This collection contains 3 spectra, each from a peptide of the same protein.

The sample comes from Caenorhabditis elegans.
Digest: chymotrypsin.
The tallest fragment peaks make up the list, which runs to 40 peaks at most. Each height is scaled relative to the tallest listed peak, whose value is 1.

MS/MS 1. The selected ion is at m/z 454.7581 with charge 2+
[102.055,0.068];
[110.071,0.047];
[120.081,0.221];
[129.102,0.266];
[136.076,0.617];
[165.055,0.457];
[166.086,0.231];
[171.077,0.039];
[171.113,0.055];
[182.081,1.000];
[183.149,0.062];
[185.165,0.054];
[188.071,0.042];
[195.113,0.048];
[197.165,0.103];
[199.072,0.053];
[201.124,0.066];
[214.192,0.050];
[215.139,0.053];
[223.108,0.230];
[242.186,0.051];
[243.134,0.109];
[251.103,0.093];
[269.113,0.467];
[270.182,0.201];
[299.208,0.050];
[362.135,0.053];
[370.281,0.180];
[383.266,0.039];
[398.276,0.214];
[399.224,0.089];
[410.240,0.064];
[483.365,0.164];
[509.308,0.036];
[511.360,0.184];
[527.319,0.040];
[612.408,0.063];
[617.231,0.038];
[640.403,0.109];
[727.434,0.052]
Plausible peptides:
1) KLGVIESY (confident, 99%)
Peaks accounted for:
ion	m/z
imm(E)	102.055
imm(Y)	136.076
internal-LG	171.113
y1	182.081
a2	214.192
internal-IE-CO	215.139
b2	242.186
internal-IE	243.134
y2-H2O	251.103
y2	269.113
internal-LGV	270.182
b3	299.208
a4	370.281
internal-LGVI	383.266
b4	398.276
internal-GVIE	399.224
a5	483.365
b5	511.360
a6	612.408
b6	640.403
b7	727.434

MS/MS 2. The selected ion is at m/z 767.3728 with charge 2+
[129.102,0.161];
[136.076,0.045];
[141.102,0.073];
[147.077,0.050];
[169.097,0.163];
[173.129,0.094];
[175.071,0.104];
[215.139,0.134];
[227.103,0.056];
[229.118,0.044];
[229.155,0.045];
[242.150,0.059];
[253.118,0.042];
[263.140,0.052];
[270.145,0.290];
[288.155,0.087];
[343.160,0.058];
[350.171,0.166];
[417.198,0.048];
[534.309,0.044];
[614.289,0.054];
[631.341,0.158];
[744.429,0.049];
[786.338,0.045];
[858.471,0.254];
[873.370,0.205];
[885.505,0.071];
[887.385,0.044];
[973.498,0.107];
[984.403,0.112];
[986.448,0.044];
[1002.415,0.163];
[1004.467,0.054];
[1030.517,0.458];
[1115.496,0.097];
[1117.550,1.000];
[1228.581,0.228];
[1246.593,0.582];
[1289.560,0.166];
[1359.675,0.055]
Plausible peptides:
1) SSIESGDNIRDDLL (confident, 99%)
Peaks accounted for:
ion	m/z
a2	147.077
b2	175.071
internal-DL	229.118
b3-H2O	270.145
b3	288.155
internal-DNI	343.160
b4	417.198
y5	631.341
y6	744.429
y7	858.471
y8	973.498
y9	1030.517
y10	1117.550
y11-H2O	1228.581
y11	1246.593
b12	1289.560
y12	1359.675

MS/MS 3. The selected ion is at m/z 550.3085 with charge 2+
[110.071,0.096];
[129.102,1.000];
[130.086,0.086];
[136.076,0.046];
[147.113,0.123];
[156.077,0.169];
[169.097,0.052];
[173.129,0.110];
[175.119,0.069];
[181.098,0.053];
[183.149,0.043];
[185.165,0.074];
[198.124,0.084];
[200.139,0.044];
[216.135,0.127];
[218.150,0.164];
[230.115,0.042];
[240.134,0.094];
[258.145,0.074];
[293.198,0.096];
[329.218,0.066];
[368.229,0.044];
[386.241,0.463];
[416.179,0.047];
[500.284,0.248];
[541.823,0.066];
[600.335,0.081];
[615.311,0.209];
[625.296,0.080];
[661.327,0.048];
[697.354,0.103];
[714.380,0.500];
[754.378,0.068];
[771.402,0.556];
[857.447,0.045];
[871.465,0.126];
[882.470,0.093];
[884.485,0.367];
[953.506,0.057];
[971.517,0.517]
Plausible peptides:
1) KSIGVDNPAAK (confident, 99%)
Peaks accounted for:
ion	m/z
y1-H2O	129.102
y1-NH3	130.086
y1	147.113
internal-PA	169.097
b2-H2O	198.124
y2-H2O	200.139
b2	216.135
y2	218.150
internal-PAA	240.134
internal-SIG	258.145
b3	329.218
b4-H2O	368.229
b4	386.241
y5	500.284
b6	600.335
y6	615.311
b7-NH3	697.354
b7	714.380
y8-NH3	754.378
y8	771.402
b9	882.470
y9	884.485
b10	953.506
y10	971.517

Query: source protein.
T-complex protein 1 subunit beta (cct-2, P47207).

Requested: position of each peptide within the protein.
KSIGVDNPAAK (69-79), SSIESGDNIRDDLL (141-154), KLGVIESY (484-491).

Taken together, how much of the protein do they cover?
33/529 residues (6%).